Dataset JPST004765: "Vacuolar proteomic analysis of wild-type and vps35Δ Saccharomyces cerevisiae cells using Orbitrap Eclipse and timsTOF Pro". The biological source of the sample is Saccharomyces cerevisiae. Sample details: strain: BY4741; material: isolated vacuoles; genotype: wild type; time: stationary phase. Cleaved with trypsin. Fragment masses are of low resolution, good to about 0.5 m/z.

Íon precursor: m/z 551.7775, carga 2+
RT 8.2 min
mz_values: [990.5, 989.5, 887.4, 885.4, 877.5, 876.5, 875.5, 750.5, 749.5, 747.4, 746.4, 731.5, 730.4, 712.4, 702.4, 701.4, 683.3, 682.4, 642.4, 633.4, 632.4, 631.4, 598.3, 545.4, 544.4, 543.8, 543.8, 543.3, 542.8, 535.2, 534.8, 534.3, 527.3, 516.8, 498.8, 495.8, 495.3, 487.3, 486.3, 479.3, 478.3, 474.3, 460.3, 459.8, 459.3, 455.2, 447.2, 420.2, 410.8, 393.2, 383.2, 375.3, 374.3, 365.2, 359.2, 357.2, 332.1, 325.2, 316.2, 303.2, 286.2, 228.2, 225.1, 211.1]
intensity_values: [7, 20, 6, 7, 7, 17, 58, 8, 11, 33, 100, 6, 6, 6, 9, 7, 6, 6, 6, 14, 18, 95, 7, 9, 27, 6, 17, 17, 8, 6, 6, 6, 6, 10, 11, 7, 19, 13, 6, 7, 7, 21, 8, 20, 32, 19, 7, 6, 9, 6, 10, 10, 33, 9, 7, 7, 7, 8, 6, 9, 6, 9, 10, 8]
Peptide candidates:
1. LNEDSGIAQR 99%
Calculated monoisotopic mass: 1101.5415 Da | Error: -0.9 ppm | Explained intensity: 60% | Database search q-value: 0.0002 | Taxon: Saccharomyces cerevisiae | Cleavage: one end was not made by the enzyme
Fragment assignments: 746.4 = y7 | 631.4 = y6 | 875.5 = y8 | 374.3 = y3 | 747.4 = y7 M+1 | 544.4 = y5 | 989.5 = y9 | 455.2 = b4-NH3 | 495.3 = y9 2+ | 632.4 = y6 M+1 | 876.5 = y8 M+1 | 487.3 = y4 | 375.3 = y3 M+1 | 303.2 = y2 | 228.2 = b2 | 545.4 = y5 M+1 | 542.8 = parent-H2O 2+ | 211.1 = b2-NH3 | 990.5 = y9 M+1 | 701.4 = a7 | 598.3 = b6-H2O | 712.4 = b7-NH3 | 316.2 = y6 2+ | 527.3 = y5-NH3 | 286.2 = y2-NH3